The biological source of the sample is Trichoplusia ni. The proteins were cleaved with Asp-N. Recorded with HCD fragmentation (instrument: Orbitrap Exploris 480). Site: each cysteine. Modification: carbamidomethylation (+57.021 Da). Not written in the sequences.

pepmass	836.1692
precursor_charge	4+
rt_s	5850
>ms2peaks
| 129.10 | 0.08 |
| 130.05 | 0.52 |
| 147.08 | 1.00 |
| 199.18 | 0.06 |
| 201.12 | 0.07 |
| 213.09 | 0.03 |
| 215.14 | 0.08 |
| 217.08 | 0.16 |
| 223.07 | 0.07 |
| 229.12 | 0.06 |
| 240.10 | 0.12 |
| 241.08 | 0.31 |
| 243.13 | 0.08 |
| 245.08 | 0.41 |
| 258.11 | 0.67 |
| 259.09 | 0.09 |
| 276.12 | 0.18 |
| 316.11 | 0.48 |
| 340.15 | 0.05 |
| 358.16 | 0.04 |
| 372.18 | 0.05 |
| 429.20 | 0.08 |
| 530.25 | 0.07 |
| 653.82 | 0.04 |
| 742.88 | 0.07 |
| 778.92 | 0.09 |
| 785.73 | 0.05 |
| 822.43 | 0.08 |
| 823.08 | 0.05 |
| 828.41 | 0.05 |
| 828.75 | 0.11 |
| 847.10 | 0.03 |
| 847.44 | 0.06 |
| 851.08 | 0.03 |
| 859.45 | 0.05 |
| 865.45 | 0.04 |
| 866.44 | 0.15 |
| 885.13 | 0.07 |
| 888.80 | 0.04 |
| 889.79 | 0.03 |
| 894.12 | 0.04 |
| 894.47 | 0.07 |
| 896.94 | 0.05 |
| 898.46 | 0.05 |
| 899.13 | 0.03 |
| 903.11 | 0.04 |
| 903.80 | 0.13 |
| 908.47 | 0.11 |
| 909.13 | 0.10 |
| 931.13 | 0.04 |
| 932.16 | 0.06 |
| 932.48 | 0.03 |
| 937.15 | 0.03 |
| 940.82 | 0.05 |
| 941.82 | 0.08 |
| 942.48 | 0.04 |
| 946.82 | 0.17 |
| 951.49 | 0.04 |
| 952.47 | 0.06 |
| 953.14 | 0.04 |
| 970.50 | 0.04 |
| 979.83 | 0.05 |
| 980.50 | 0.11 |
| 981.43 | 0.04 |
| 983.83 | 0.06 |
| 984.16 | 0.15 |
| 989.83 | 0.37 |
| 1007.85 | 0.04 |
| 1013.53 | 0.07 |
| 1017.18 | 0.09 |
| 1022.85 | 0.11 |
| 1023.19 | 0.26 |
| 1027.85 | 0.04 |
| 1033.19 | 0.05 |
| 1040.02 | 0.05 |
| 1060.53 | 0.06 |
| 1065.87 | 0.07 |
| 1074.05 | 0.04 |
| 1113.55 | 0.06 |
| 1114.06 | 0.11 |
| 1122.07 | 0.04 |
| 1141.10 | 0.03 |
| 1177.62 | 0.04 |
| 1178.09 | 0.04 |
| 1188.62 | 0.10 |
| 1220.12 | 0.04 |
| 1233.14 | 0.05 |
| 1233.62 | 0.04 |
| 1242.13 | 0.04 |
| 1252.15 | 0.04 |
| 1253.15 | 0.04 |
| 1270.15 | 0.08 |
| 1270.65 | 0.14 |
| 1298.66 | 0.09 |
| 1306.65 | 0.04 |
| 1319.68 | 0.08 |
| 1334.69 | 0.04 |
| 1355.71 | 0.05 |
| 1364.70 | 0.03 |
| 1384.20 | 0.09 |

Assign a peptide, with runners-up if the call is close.
  DEAITYKCPKDREGKSSLFKELLEEVEQ, high, 99%

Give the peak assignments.
130.05  y1-NH3
147.08  y1
201.12  int. SL
215.14  int. IT
217.08  a2
229.12  int. EV
243.13  int. EL
245.08  b2
258.11  y2-H2O
259.09  y2-NH3
276.12  y2
316.11  b3
358.16  y3-NH3
372.18  int. LEE
429.20  b4
530.25  b5
828.41  b21^3+
828.75  b21^3+ 13C
903.80  b23^3+
946.82  b24^3+
981.43  b8
989.83  b25^3+
1022.85  b26^3+
1040.02  b18^2+
1065.87  b27^3+
1113.55  b19^2+
1114.06  b19^2+ 13C
1242.13  b21^2+
1298.66  b22^2+

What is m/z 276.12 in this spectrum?
mz=276.12; ion=y2; description=the last 2 residues (EQ), charge 1+

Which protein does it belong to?
Uncharacterized protein LOC113496765 (LOC113496765, A0A7E5VU75), residues 72 to 99 (not unique: other genes encoding it, 1).

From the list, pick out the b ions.
b2, b3, b4, b5, b8, b18, b19, b21, b22, b23, b24, b25, b26 and b27.

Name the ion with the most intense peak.
m/z 147.08 is due to y1, that is, the last residue (Q), charge 1+.